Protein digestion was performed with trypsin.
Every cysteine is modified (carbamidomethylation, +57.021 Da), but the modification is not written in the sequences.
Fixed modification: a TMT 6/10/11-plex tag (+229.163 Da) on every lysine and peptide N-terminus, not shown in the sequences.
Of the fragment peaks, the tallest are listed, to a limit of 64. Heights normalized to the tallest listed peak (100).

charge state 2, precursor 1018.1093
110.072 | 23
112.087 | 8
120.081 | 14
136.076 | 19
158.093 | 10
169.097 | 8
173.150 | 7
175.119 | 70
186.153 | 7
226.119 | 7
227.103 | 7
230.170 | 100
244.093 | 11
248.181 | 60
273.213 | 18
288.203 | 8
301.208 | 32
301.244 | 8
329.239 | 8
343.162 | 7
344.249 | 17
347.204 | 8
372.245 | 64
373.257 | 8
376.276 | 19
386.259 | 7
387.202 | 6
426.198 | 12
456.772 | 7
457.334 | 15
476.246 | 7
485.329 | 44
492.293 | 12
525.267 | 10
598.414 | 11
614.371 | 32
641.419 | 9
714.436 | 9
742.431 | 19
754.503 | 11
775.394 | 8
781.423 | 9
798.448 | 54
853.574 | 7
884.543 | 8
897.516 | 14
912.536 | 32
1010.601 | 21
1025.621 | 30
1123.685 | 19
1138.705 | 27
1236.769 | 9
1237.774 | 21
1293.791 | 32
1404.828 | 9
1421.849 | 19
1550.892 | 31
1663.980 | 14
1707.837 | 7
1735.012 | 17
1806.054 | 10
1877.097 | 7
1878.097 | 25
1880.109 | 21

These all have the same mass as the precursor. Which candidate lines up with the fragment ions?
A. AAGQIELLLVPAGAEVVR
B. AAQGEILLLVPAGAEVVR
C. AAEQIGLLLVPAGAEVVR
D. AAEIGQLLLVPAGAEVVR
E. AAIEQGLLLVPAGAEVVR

Answer: E (AAIEQGLLLVPAGAEVVR).

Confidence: 0.99
Labelled peaks: y1 (175.119), y3 (373.257), y8 (798.448), y9 (897.516), y10 (1010.601), y11 (1123.685), y12 (1236.769), y13 (1293.791), y14 (1421.849), y15 (1550.892), y16 (1663.980), y17 (1735.012), b1 (301.208), b2 (372.245), b3 (485.329), b4 (614.371), b5 (742.431), b7 (912.536), b8 (1025.621), b9 (1138.705), b10 (1237.774), y1-NH3 (158.093), y8-NH3 (781.423), y14-NH3 (1404.828), a1 (273.213), a2 (344.249), a3 (457.334), a5 (714.436), a7 (884.543), internal PA (169.097), internal PAG (226.119), internal PAGAE (426.198), internal PAGAEV (525.267), Imm-R-NH3 (112.087), cleaved tag (230.170)